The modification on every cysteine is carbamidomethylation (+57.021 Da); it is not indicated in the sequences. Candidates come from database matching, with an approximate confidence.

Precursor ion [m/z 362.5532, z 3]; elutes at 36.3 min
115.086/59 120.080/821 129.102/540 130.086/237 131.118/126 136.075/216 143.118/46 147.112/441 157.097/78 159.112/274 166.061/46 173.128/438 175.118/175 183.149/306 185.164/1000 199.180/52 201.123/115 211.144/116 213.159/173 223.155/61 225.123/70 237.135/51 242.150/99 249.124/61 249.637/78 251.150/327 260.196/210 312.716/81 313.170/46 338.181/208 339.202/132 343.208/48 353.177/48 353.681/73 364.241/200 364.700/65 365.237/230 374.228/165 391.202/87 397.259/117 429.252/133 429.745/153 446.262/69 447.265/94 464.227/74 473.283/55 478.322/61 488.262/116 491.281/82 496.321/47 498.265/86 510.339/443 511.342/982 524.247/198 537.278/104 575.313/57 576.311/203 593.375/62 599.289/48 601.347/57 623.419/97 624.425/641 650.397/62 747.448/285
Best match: PLQPGPHVIK
Assignment confidence: very high, 99%
Share of listed intensity explained: 23%
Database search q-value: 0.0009
Measured neutral mass: 1084.638 Da
Annotation:
115.086/59(unknown) 120.080/821(unknown) 129.102/540(y1-H2O) 130.086/237(y1-NH3) 131.118/126(unknown) 136.075/216(unknown) 143.118/46(unknown) 147.112/441(y1) 157.097/78(unknown) 159.112/274(unknown) 166.061/46(unknown) 173.128/438(unknown) 175.118/175(unknown) 183.149/306(a2) 185.164/1000(unknown) 199.180/52(unknown) 201.123/115(unknown) 211.144/116(b2) 213.159/173(unknown) 223.155/61(unknown) 225.123/70(unknown) 237.135/51(unknown) 242.150/99(unknown) 249.124/61(unknown) 249.637/78(unknown) 251.150/327(unknown) 260.196/210(y2) 312.716/81(unknown) 313.170/46(unknown) 338.181/208(unknown) 339.202/132(b3) 343.208/48(unknown) 353.177/48(unknown) 353.681/73(unknown) 364.241/200(unknown) 364.700/65(unknown) 365.237/230(unknown) 374.228/165(y7^2) 391.202/87(unknown) 397.259/117(unknown) 429.252/133(unknown) 429.745/153(y8-NH3^2) 446.262/69(unknown) 447.265/94(unknown) 464.227/74(unknown) 473.283/55(unknown) 478.322/61(unknown) 488.262/116(unknown) 491.281/82(unknown) 496.321/47(y4) 498.265/86(unknown) 510.339/443(unknown) 511.342/982(unknown) 524.247/198(unknown) 537.278/104(unknown) 575.313/57(unknown) 576.311/203(unknown) 593.375/62(y5) 599.289/48(unknown) 601.347/57(unknown) 623.419/97(unknown) 624.425/641(unknown) 650.397/62(y6) 747.448/285(y7)

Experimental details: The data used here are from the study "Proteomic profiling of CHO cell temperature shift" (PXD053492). Sample origin: Cricetulus griseus. Protein cleavage by trypsin. MS/MS on Orbitrap Eclipse, fragmentation by HCD.